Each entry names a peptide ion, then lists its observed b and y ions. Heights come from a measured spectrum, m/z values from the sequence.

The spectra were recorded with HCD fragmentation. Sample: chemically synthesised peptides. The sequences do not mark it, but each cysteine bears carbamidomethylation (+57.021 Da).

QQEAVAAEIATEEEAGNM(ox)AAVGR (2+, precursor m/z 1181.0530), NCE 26
232.140,58 "y2"
257.124,9 "b2"
331.209,24 "y3"
402.246,12 "y4"
457.204,24 "b4"
473.283,9 "y5"
556.273,36 "b5"
627.310,9 "b6"
698.347,12 "b7"
791.383,42 "y8"
827.389,27 "b8"
862.420,33 "y9"
940.473,39 "b9"
991.463,27 "y10"
1011.511,12 "b10"
1120.505,52 "y11"
1249.548,36 "y12"
1350.595,67 "y13"
1421.633,100 "y14"
1534.717,52 "y15"
1663.759,52 "y16"
1734.796,42 "y17"
1805.833,55 "y18"

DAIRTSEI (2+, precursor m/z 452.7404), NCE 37
132.102,100 "y1"
187.071,39 "b2"
261.145,3 "y2"
300.155,8 "b3"
387.193,4 "b7^2"
456.257,29 "b4"
557.304,12 "b5"
605.325,79 "y5"
644.336,39 "b6"
718.409,91 "y6"
773.379,67 "b7"
789.446,5 "y7"

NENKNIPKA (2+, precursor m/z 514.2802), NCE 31
218.150,25 "y2"
244.093,24 "b2"
315.203,100 "y3"
358.136,8 "b3"
392.737,7 "y7^2"
428.287,9 "y4"
486.231,9 "b4"
542.330,12 "y5"
600.274,26 "b5"
670.425,7 "y6"
713.358,54 "b6"
784.468,36 "y7"

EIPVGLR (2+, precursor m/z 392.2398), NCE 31
175.119,9 "y1"
243.134,4 "b2"
271.176,74 "y5^2"
345.224,49 "y3"
444.293,38 "y4"
541.346,100 "y5"

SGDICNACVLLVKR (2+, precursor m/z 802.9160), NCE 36
145.061,13 "b2"
175.119,66 "y1"
260.088,100 "b3"
303.214,23 "y2"
402.282,24 "y3"
515.366,24 "y4"
533.202,3 "b5"
616.834,4 "y10^2"
628.450,30 "y5"
718.282,7 "b7"
727.519,20 "y6"
887.549,55 "y7"
958.587,51 "y8"
1072.630,59 "y9"
1232.660,67 "y10"

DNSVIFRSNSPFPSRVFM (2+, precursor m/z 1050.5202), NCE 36
230.077,22 "b2"
297.127,11 "y2"
317.109,28 "b3"
416.178,22 "b4"
529.262,6 "b5"
736.381,22 "y6"
832.431,11 "b7"
852.926,22 "b15^2"
902.460,6 "b16^2"
975.995,11 "b17^2"
980.502,17 "y8"
993.007,100 "y17^2"
1033.506,11 "b9"
1067.534,6 "y9"
1120.538,11 "b10"
1268.609,11 "y11"
1364.659,11 "b12"

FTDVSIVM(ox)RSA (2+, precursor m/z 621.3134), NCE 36
249.123,36 "b2"
333.188,12 "y3"
364.150,78 "b3"
439.742,14 "y8^2"
480.223,20 "y4"
550.251,2 "b5"
579.292,56 "y5"
692.376,28 "y6"
762.403,2 "b7"
779.408,100 "y7"
878.476,24 "y8"
993.503,40 "y9"
1094.551,10 "y10"

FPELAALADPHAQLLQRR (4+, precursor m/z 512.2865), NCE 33
175.119,6 "y1"
245.128,7 "b2"
341.205,21 "y8^3"
373.556,74 "y9^3"
374.171,6 "b3"
407.256,3 "y6^2"
435.578,1 "y11^3"
442.775,34 "y7^2"
473.272,4 "y12^3"
487.255,3 "b4"
496.951,2 "y13^3"
511.304,34 "y8^2"
520.630,1 "y14^3"
558.292,4 "b5"
559.831,100 "y9^2"
601.339,3 "y16^3"
617.344,11 "y10^2"
629.329,6 "b6"
652.863,27 "y11^2"
709.405,15 "y12^2"
742.413,3 "b7"
744.923,16 "y13^2"
780.442,15 "y14^2"
813.451,1 "b8"
836.984,3 "y15^2"
901.505,1 "y16^2"
928.477,3 "b9"

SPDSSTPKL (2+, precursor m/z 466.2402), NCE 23
132.102,5 "y1"
185.092,24 "b2"
260.197,4 "y2"
300.119,17 "b3"
357.250,23 "y3"
374.198,2 "y7^2"
387.151,9 "b4"
400.693,10 "b8^2"
422.724,100 "y8^2"
458.297,8 "y4"
474.183,4 "b5"
545.329,14 "y5"
575.231,11 "b6"
632.361,22 "y6"
672.284,2 "b7"
747.388,54 "y7"
800.378,5 "b8"
844.441,4 "y8"

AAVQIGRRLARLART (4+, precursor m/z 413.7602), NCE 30
120.066,3 "y1"
143.081,21 "b2"
390.583,3 "y10^3"
398.251,21 "b11^3"
400.759,6 "y7^2"
428.277,12 "y11^3"
459.625,9 "b13^3"
460.288,9 "y4"
470.964,41 "y12^3"
503.986,100 "y13^3"
527.666,88 "y14^3"

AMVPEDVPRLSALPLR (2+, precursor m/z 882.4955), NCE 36
175.119,43 "y1"
203.085,37 "b2"
302.153,5 "b3"
385.256,11 "y3"
498.340,2 "y4"
511.827,21 "y9^2"
561.361,100 "y10^2"
569.377,2 "y5"
618.875,16 "y11^2"
643.276,1 "b6"
656.409,7 "y6"
731.922,30 "y13^2"
769.493,9 "y7"
781.457,5 "y14^2"
846.977,2 "y15^2"
995.498,2 "b9"
1022.647,1 "y9"
1266.651,1 "b12"
1379.735,5 "b13"
1462.838,2 "y13"
1589.872,2 "b15"

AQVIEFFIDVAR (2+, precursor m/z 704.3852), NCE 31
175.119,5 "y1"
200.103,100 "b2"
246.156,4 "y2"
299.171,55 "b3"
345.224,14 "y3"
412.255,7 "b4"
460.251,11 "y4"
541.298,4 "b5"
573.336,13 "y5"
688.366,1 "b6"
720.404,24 "y6"
835.435,1 "b7"
867.472,49 "y7"
996.515,72 "y8"
1109.599,72 "y9"
1208.667,50 "y10"